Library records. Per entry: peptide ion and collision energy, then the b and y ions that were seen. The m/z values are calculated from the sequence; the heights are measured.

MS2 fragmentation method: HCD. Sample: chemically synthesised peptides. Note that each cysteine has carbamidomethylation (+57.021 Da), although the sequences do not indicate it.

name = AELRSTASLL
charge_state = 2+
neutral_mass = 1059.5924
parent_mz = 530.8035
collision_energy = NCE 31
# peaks
816.4210[100.00] <b8>;929.5051[43.87] <b9>;201.0870[37.74] <b2>;132.1019[32.06] <y1>;729.3890[22.44] <b7>
245.1860[17.92] <y2>;658.3519[7.09] <b6>;860.5200[6.80] <y8>;408.7141[3.98] <b8^2+>;470.2722[3.59] <b4>
747.4359[2.15] <y7>;557.3042[1.69] <b5>;314.1711[1.17] <b3>;365.1981[1.13] <b7^2+>;329.6796[1.04] <b6^2+>
332.2180[0.73] <y3>;465.2562[0.61] <b9^2+>
$$$$

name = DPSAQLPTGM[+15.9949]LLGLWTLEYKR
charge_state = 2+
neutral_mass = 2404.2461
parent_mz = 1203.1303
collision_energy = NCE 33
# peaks
499.2147[100.00] <b5>;612.2988[83.40] <b6>;1793.9619[41.28] <y15>;1165.6365[41.21] <y9>;371.1561[29.83] <b4>
995.5309[28.20] <y7>;897.4846[26.86] <y15^2+>;1278.7205[22.24] <y10>;175.1190[21.92] <y1>;466.2773[21.23] <y3>
809.4516[19.57] <y6>;300.1190[15.34] <b3>;595.3198[14.14] <y4>;1391.8046[14.06] <y11>;213.0870[11.19] <b2>
1108.6150[8.41] <y8>;1145.6168[6.71] <y20^2+>;708.4039[6.24] <y5>;303.2139[5.59] <y2>;1014.4561[5.31] <b10>
1595.8615[5.29] <y13>
$$$$

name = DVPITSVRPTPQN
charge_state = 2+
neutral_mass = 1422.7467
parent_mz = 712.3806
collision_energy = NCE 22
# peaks
605.3329[100.00] <y11^2+>;712.3737[35.38] <y6>;712.3876[35.38] <b7>;999.5218[8.51] <y9>;358.1721[5.69] <y3>
898.4741[4.34] <y8>;556.2725[3.69] <y5>;868.4887[3.42] <b8>;1066.5891[2.86] <b10>;312.1554[2.74] <b3>
1209.6586[2.46] <y11>;811.4421[2.16] <y7>;425.2395[1.99] <b4>;215.1026[1.85] <b2>;526.2871[1.84] <b5>
1112.6058[1.36] <y10>;646.3539[1.03] <b12^2+>;654.8671[0.81] <y12^2+>;133.0608[0.60] <y1>;613.3192[0.45] <b6>
1291.7004[0.32] <b12>;500.2645[0.27] <y9^2+>;261.1194[0.19] <y2>;582.3246[0.17] <b11^2+>;556.8066[0.15] <y10^2+>
459.2198[0.14] <y4>
$$$$

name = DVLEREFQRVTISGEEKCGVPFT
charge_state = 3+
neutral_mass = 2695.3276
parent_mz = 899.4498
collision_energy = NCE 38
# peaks
364.1867[100.00] <y3>;267.1339[87.21] <y2>;944.9736[78.37] <b16^2+>;880.4523[72.46] <b15^2+>;215.1026[40.31] <b2>
1009.0211[40.21] <b17^2+>;1117.5471[40.14] <b19^2+>;587.3042[18.59] <b9^2+>;815.9310[17.44] <b14^2+>;889.4414[16.15] <b7>
1167.0813[14.90] <b20^2+>;613.3304[13.78] <b5>;742.3730[13.26] <b6>;1017.5000[12.88] <b8>;328.1867[12.76] <b3>
787.4203[10.63] <b13^2+>;445.2243[6.94] <b7^2+>;687.3622[6.94] <b11^2+>;120.0655[5.13] <y1>;743.9042[4.07] <b12^2+>
1089.0364[3.92] <b18^2+>;636.8384[3.21] <b10^2+>;457.2293[2.65] <b4>;463.2551[2.60] <y4>
$$$$

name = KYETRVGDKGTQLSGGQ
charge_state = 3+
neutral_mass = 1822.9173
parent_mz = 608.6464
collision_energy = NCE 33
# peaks
147.0764[100.00] <y1>;204.0979[44.41] <y2>;848.4185[23.12] <y16^2+>;839.4314[22.35] <b16^2+>;348.1514[18.96] <y4>
261.1194[17.93] <y3>;738.8939[16.64] <b13^2+>;682.3519[13.61] <b12^2+>;782.4099[12.93] <b14^2+>;766.8868[12.26] <y15^2+>
949.4738[9.68] <b8>;810.9207[9.12] <b15^2+>;702.3655[6.92] <y14^2+>;618.3226[6.31] <b11^2+>;292.1656[5.72] <b2>
461.2354[5.57] <y5>;678.3569[4.94] <b5>;475.2405[4.64] <b8^2+>;421.2082[4.18] <b3>;539.2880[3.24] <b9^2+>
567.7988[3.02] <b10^2+>;651.8417[2.83] <y13^2+>;747.3632[2.55] <y8>;777.4254[2.16] <b6>;875.4581[1.92] <y9>
690.3417[1.84] <y7>;1235.6378[1.60] <b11>;589.2940[1.27] <y6>;834.4468[1.12] <b7>;339.6821[0.77] <b5^2+>
$$$$